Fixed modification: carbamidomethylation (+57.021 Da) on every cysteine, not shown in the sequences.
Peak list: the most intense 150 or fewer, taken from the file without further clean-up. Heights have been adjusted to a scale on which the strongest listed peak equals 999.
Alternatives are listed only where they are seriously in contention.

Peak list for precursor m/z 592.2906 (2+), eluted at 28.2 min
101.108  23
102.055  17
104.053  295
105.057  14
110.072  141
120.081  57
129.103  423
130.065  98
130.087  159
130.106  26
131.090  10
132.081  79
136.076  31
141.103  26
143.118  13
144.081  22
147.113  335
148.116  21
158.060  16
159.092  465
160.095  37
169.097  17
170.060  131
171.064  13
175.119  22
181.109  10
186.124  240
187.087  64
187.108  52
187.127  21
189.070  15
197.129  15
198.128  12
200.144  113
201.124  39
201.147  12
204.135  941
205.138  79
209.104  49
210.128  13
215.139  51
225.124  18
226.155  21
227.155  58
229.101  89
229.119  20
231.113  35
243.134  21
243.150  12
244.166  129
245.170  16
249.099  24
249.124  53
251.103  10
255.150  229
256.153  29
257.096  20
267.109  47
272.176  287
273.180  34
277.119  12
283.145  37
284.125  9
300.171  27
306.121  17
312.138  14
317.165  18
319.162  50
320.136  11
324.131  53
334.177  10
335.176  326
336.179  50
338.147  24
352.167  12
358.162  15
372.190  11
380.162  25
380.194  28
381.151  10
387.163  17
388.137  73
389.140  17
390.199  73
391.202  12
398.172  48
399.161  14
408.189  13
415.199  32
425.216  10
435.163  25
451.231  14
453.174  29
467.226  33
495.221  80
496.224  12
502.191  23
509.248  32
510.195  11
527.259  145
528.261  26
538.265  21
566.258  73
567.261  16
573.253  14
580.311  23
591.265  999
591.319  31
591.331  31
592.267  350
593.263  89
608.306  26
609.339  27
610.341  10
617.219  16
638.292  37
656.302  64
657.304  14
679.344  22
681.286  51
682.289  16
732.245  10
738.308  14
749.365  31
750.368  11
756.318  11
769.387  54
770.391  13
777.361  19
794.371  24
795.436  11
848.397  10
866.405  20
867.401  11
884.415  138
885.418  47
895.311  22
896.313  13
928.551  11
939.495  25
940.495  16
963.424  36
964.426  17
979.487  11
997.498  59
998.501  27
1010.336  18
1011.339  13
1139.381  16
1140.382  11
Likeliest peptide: WLDIEHADGK
Reliability: very high, 99%
PTMs: none
Chemical formula: C53H78N14O17
Calculated monoisotopic mass: 1182.5669 Da
Cleavages seen: 9 of 9
Taxon: Homo sapiens
Neutral mass: 1182.567 Da
Stretches of unproven order: none
Fragment assignments: [(204.135, "y2"), (159.092, "imm W"), (129.103, "y1-H2O"), (147.113, "y1"), (272.176, "a2"), (186.124, "y2-H2O"), (130.087, "y1-NH3"), (527.259, "y5"), (110.072, "imm H"), (884.415, "y8"), (495.221, "int. DIEH"), (205.138, "y2 isotope"), (390.199, "y4"), (656.302, "y6"), (997.498, "y9"), (769.387, "y7"), (324.131, "int. HAD"), (187.108, "y2-NH3"), (215.139, "int. IE-CO"), (319.162, "y3"), (209.104, "int. HA"), (267.109, "int. EH"), (885.418, "y8 isotope"), (201.124, "int. LD-CO"), (160.095, "imm W isotope"), (638.292, "y6-H2O"), (273.180, "a2 isotope"), (415.199, "b3"), (509.248, "y5-H2O"), (453.174, "int. EHAD"), (380.194, "int. IEH"), (300.171, "b2"), (998.501, "y9 isotope"), (130.106, "y1-H2O isotope"), (528.261, "y5 isotope"), (338.147, "int. EHA"), (249.099, "int. EH-H2O"), (101.108, "imm K"), (187.127, "y2-H2O isotope"), (148.116, "y1 isotope"), (243.134, "int. IE"), (229.119, "int. LD"), (866.405, "y8-H2O"), (225.124, "int. IE-H2O"), (102.055, "imm E"), (358.162, "int. DIE"), (657.304, "y6 isotope"), (451.231, "int. IEHA"), (770.391, "y7 isotope"), (496.224, "int. DIEH isotope"), (391.202, "y4 isotope"), (979.487, "y9-H2O"), (372.190, "y4-H2O"), (867.401, "y8-H2O isotope"), (320.136, "int. EHA-H2O"), (381.151, "int. HADG"), (181.109, "int. HA-CO"), (131.090, "y1-NH3 isotope")]

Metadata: The analysed material came from Homo sapiens. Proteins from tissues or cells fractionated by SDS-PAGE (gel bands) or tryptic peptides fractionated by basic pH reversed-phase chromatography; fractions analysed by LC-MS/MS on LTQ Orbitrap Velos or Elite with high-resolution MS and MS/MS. Sample details: clinical group: histologically normal; time: adult; material: CD4+ T cells; extract: basic reversed-phase peptide fractionation; method: basic reversed-phase fractionation, LTQ Orbitrap Velos; fraction: 04. Precursors were fragmented using HCD.